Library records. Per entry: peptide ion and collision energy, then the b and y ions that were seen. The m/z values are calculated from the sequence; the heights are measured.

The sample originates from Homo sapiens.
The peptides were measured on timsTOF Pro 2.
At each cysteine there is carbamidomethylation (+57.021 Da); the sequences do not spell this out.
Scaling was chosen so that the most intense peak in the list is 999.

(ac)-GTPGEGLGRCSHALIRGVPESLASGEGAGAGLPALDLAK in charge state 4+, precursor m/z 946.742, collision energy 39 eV
-----
  mz 446.261 rel_int 502 id y(4)
  mz 484.792 rel_int 568 id y(10) 2+
  mz 513.303 rel_int 658 id y(11) 2+
  mz 577.332 rel_int 700 id y(13) 2+
  mz 641.854 rel_int 610 id y(14) 2+
  mz 727.435 rel_int 999 id y(7)
  mz 749.399 rel_int 676 id y(17) 2+
  mz 840.519 rel_int 54 id y(8)
  mz 897.540 rel_int 437 id y(9)
  mz 930.979 rel_int 843 id b(18) 2+
  mz 968.578 rel_int 455 id y(10)
  mz 1025.599 rel_int 873 id y(11)
  mz 1044.026 rel_int 443 id b(20) 2+
  mz 1096.636 rel_int 688 id y(12)
  mz 1118.600 rel_int 604 id y(24) 2+
  mz 1144.084 rel_int 419 id b(22) 2+
  mz 1153.658 rel_int 604 id y(13)
  mz 1179.603 rel_int 497 id b(23) 2+
  mz 1223.119 rel_int 508 id b(24) 2+
  mz 1251.630 rel_int 311 id b(25) 2+
  mz 1282.700 rel_int 359 id y(14)
  mz 1316.151 rel_int 532 id b(26) 2+
  mz 1380.180 rel_int 269 id b(28) 2+
  mz 1529.262 rel_int 467 id b(32) 2+
-----

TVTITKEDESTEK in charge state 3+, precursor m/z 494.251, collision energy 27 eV
-----
  mz 377.203 rel_int 367 id y(3)
  mz 509.259 rel_int 367 id b(9) 2+
  mz 533.749 rel_int 491 id y(9) 2+
  mz 590.291 rel_int 559 id y(10) 2+
  mz 640.814 rel_int 999 id y(11) 2+
  mz 690.349 rel_int 705 id y(12) 2+
  mz 837.347 rel_int 531 id y(7)
  mz 888.467 rel_int 141 id b(8)
  mz 965.442 rel_int 576 id y(8)
  mz 1066.490 rel_int 485 id y(9)
-----

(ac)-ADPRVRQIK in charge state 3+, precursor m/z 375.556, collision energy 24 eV
-----
  mz 229.082 rel_int 42 id b(2)
  mz 260.197 rel_int 42 id y(2)
  mz 322.216 rel_int 100 id y(5) 2+
  mz 369.206 rel_int 131 id b(6) 2+
  mz 388.255 rel_int 72 id y(3)
  mz 400.267 rel_int 34 id y(6) 2+
  mz 433.236 rel_int 204 id b(7) 2+
  mz 448.793 rel_int 999 id y(7) 2+
  mz 482.236 rel_int 48 id b(4)
  mz 489.778 rel_int 82 id b(8) 2+
  mz 506.307 rel_int 71 id y(8) 2+
  mz 544.357 rel_int 95 id y(4)
  mz 581.304 rel_int 42 id b(5)
  mz 643.425 rel_int 101 id y(5)
  mz 737.405 rel_int 46 id b(6)
  mz 799.526 rel_int 37 id y(6)
  mz 865.464 rel_int 38 id b(7)
-----

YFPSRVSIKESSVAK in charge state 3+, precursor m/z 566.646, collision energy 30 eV
-----
  mz 311.139 rel_int 442 id b(2)
  mz 491.282 rel_int 192 id y(5)
  mz 620.325 rel_int 211 id y(6)
  mz 651.325 rel_int 133 id b(5)
  mz 694.399 rel_int 999 id y(13) 2+
  mz 748.420 rel_int 202 id y(7)
  mz 767.933 rel_int 331 id y(14) 2+
  mz 776.412 rel_int 157 id b(14) 2+
  mz 837.425 rel_int 26 id b(7)
  mz 950.509 rel_int 48 id b(8)
-----

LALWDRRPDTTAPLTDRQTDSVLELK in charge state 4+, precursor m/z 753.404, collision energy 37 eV
-----
  mz 260.197 rel_int 282 id y(2)
  mz 389.239 rel_int 297 id y(3)
  mz 562.304 rel_int 999 id b(9) 2+
  mz 594.833 rel_int 337 id y(10) 2+
  mz 599.319 rel_int 250 id b(5)
  mz 663.352 rel_int 290 id b(11) 2+
  mz 688.424 rel_int 163 id y(6)
  mz 698.870 rel_int 402 id b(12) 2+
  mz 755.420 rel_int 460 id b(6)
  mz 803.451 rel_int 188 id y(7)
  mz 843.457 rel_int 380 id y(15) 2+
  mz 854.462 rel_int 228 id b(15) 2+
  mz 893.981 rel_int 181 id y(16) 2+
  mz 911.976 rel_int 261 id b(16) 2+
  mz 944.505 rel_int 177 id y(17) 2+
  mz 1123.601 rel_int 380 id b(9)
  mz 1224.648 rel_int 351 id b(10)
-----

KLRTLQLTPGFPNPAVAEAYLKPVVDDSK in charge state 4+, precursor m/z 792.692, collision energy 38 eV
-----
  mz 234.145 rel_int 419 id y(2)
  mz 370.742 rel_int 502 id b(6) 2+
  mz 427.285 rel_int 863 id b(7) 2+
  mz 444.245 rel_int 680 id y(8) 2+
  mz 464.199 rel_int 303 id y(4)
  mz 477.808 rel_int 633 id b(8) 2+
  mz 500.787 rel_int 209 id y(9) 2+
  mz 526.335 rel_int 555 id b(9) 2+
  mz 554.846 rel_int 915 id b(10) 2+
  mz 612.419 rel_int 439 id b(5)
  mz 617.838 rel_int 377 id y(11) 2+
  mz 628.380 rel_int 654 id b(11) 2+
  mz 676.906 rel_int 617 id b(12) 2+
  mz 733.928 rel_int 685 id b(13) 2+
  mz 740.478 rel_int 319 id b(6)
  mz 759.388 rel_int 523 id y(7)
  mz 767.412 rel_int 392 id y(14) 2+
  mz 802.930 rel_int 377 id y(15) 2+
  mz 851.457 rel_int 711 id y(16) 2+
  mz 853.562 rel_int 387 id b(7)
  mz 887.483 rel_int 377 id y(8)
  mz 908.478 rel_int 654 id y(17) 2+
  mz 954.609 rel_int 497 id b(8)
  mz 957.004 rel_int 999 id y(18) 2+
  mz 967.547 rel_int 324 id b(18) 2+
  mz 1000.567 rel_int 460 id y(9)
  mz 1030.539 rel_int 555 id y(19) 2+
  mz 1059.049 rel_int 366 id y(20) 2+
  mz 1084.597 rel_int 377 id b(20) 2+
  mz 1107.576 rel_int 622 id y(21) 2+
  mz 1141.139 rel_int 502 id b(21) 2+
  mz 1158.099 rel_int 382 id y(22) 2+
  mz 1163.631 rel_int 120 id y(10)
  mz 1214.642 rel_int 413 id y(23) 2+
  mz 1234.668 rel_int 486 id y(11)
  mz 1255.752 rel_int 763 id b(11)
  mz 1434.747 rel_int 392 id y(13)
-----

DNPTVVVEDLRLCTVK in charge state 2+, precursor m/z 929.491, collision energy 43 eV
-----
  mz 327.130 rel_int 999 id b(3)
  mz 527.246 rel_int 546 id b(5)
  mz 626.314 rel_int 956 id b(6)
  mz 725.383 rel_int 495 id b(7)
  mz 776.445 rel_int 213 id y(6)
  mz 854.425 rel_int 393 id b(8)
  mz 889.529 rel_int 359 id y(7)
  mz 1082.536 rel_int 470 id b(10)
  mz 1133.598 rel_int 529 id y(9)
  mz 1232.667 rel_int 572 id y(10)
  mz 1238.638 rel_int 444 id b(11)
  mz 1612.800 rel_int 521 id b(14)
-----

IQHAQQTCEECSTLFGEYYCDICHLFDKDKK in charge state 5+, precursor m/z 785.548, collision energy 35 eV
-----
  mz 379.209 rel_int 248 id b(3)
  mz 450.246 rel_int 285 id b(4)
  mz 548.746 rel_int 484 id b(9) 2+
  mz 578.305 rel_int 593 id b(5)
  mz 595.803 rel_int 642 id y(9) 2+
  mz 613.267 rel_int 702 id b(10) 2+
  mz 633.357 rel_int 333 id y(5)
  mz 693.282 rel_int 872 id b(11) 2+
  mz 706.363 rel_int 678 id b(6)
  mz 789.874 rel_int 539 id y(12) 2+
  mz 807.411 rel_int 575 id b(7)
  mz 843.864 rel_int 914 id b(14) 2+
  mz 871.405 rel_int 442 id y(13) 2+
  mz 917.398 rel_int 999 id b(15) 2+
  mz 945.909 rel_int 593 id b(16) 2+
  mz 952.937 rel_int 829 id y(14) 2+
  mz 967.441 rel_int 254 id b(8)
  mz 1017.458 rel_int 587 id y(15) 2+
  mz 1030.568 rel_int 472 id y(8)
  mz 1045.969 rel_int 769 id y(16) 2+
  mz 1091.962 rel_int 327 id b(18) 2+
  mz 1096.484 rel_int 478 id b(9)
  mz 1119.503 rel_int 848 id y(17) 2+
  mz 1176.045 rel_int 406 id y(18) 2+
  mz 1190.599 rel_int 739 id y(9)
  mz 1226.569 rel_int 672 id y(19) 2+
  mz 1350.101 rel_int 484 id y(21) 2+
-----

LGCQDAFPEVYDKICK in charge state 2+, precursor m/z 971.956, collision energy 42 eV
-----
  mz 459.202 rel_int 883 id b(4)
  mz 548.323 rel_int 686 id y(4)
  mz 574.229 rel_int 374 id b(5)
  mz 645.266 rel_int 496 id b(6)
  mz 663.349 rel_int 693 id y(5)
  mz 792.334 rel_int 428 id b(7)
  mz 826.413 rel_int 367 id y(6)
  mz 925.481 rel_int 285 id y(7)
  mz 1054.524 rel_int 204 id y(8)
  mz 1117.498 rel_int 999 id b(10)
  mz 1151.577 rel_int 489 id y(9)
  mz 1298.645 rel_int 136 id y(10)
  mz 1369.682 rel_int 292 id y(11)
  mz 1523.683 rel_int 469 id b(13)
-----

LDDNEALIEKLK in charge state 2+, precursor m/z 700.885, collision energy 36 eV
-----
  mz 229.118 rel_int 799 id b(2)
  mz 260.197 rel_int 876 id y(2)
  mz 388.292 rel_int 592 id y(3)
  mz 458.188 rel_int 999 id b(4)
  mz 517.334 rel_int 722 id y(4)
  mz 587.231 rel_int 599 id b(5)
  mz 630.419 rel_int 692 id y(5)
  mz 658.268 rel_int 799 id b(6)
  mz 743.503 rel_int 492 id y(6)
  mz 771.352 rel_int 569 id b(7)
  mz 814.540 rel_int 838 id y(7)
  mz 884.436 rel_int 707 id b(8)
  mz 943.582 rel_int 584 id y(8)
  mz 1013.479 rel_int 146 id b(9)
  mz 1057.625 rel_int 461 id y(9)
  mz 1172.652 rel_int 792 id y(10)
-----

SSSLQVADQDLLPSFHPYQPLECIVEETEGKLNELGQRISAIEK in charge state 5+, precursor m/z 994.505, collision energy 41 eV
-----
  mz 375.187 rel_int 999 id b(4)
  mz 503.246 rel_int 321 id b(5)
  mz 602.314 rel_int 768 id b(6)
  mz 673.352 rel_int 646 id b(7)
  mz 788.378 rel_int 348 id b(8)
  mz 916.437 rel_int 303 id b(9)
  mz 943.521 rel_int 506 id y(17) 2+
  mz 1008.042 rel_int 646 id y(18) 2+
  mz 1106.039 rel_int 425 id b(20) 2+
  mz 1122.098 rel_int 660 id y(20) 2+
  mz 1144.548 rel_int 380 id b(11)
  mz 1243.700 rel_int 312 id y(11)
  mz 1257.632 rel_int 420 id b(12)
  mz 1441.717 rel_int 384 id b(14)
-----